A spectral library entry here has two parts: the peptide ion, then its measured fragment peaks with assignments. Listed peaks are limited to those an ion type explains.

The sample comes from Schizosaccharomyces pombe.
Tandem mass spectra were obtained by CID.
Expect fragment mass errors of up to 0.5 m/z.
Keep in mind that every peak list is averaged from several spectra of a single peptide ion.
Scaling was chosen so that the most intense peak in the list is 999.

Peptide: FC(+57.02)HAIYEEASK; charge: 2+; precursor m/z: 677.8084
[307.9, 124] <b2+>,
[445.1, 262] <b3+>,
[516.3, 164] <b4+>,
[524.3, 999] <y9++>,
[604.2, 186] <y10++>,
[629.2, 282] <b5+>,
[726.4, 325] <y6+>,
[792.2, 116] <b6+>,
[839.3, 479] <y7+>,
[910.3, 614] <y8+>,
[911.3, 82] <y8+ M+1>,
[921.2, 94] <b7+>,
[1047.3, 701] <y9+>,
[1048.3, 106] <y9+ M+1>,
[1121.3, 80] <b9+>
How sure: 99%